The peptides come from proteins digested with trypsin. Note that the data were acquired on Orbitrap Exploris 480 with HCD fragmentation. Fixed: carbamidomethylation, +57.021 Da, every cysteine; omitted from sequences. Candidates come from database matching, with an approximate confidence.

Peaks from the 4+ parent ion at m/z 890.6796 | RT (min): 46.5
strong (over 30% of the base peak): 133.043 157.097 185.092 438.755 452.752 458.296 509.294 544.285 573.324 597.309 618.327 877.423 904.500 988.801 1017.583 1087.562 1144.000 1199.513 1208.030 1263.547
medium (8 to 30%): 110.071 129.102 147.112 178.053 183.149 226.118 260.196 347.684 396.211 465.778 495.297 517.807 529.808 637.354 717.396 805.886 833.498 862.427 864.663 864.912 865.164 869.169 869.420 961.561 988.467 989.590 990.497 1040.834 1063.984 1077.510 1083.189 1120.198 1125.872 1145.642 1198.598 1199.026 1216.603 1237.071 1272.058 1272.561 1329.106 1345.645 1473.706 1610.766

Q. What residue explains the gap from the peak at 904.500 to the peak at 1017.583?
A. The difference is 113.083, which corresponds to leucine or isoleucine (L/I), residue mass 113.084.

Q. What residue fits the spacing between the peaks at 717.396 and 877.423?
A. The step is 160.027; cysteine (C) with carbamidomethylation has residue mass 160.031 and matches it.

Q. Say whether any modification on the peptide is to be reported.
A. No, there is none to report.

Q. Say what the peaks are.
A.
immonium H: 110.071
y1-H2O+: 129.102
immonium C(cam): 133.043
y1+: 147.112
a2+: 157.097
b2+: 185.092
internal PQ: 226.118
y2+: 260.196
b6++: 347.684
b7++: 396.211
b8++: 452.752
y4+: 458.296
b9++: 509.294
y9++: 544.285
b10++: 573.324
b5+: 597.309
y5+: 618.327
b11++: 637.354
y6+: 717.396
y13++: 805.886
y14++: 862.427
y7+: 877.423
b8+: 904.500
y24+++: 988.467
y24+++ isotope: 988.801
a9+: 989.590
b9+: 1017.583
y17++: 1063.984
y26+++: 1083.189
y9+: 1087.562
y27+++: 1125.872
y18++: 1144.000
b10+: 1145.642
y10-H2O+: 1198.598
y19-H2O++: 1199.026
y19-NH3++: 1199.513
y19++: 1208.030
y10+: 1216.603
b20++: 1237.071
y20-NH3++: 1263.547
y20++: 1272.058
y20++ isotope: 1272.561
y11+: 1345.645
y12+: 1473.706
y13+: 1610.766

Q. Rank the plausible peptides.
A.
1) SPQQRPPLLQQCCNELHQEEPLCVCPTLK (secure)

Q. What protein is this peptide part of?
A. (rape) hypothetical protein (BnaC01g43250D, Q42469, Brassica napus), residues 94 to 122; number of other genes with the same peptide: 3.

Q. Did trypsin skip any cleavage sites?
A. No, none.

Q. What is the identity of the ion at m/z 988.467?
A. The peak at m/z 988.467 is y24+++: the last 24 residues (PPLLQQCCNELHQEEPLCVCPTLK), charge 3+.

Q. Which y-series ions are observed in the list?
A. y1, y2, y4, y5, y6, y7, y9, y10, y11, y12, y13, y14, y17, y18, y19, y20, y24, y26 and y27.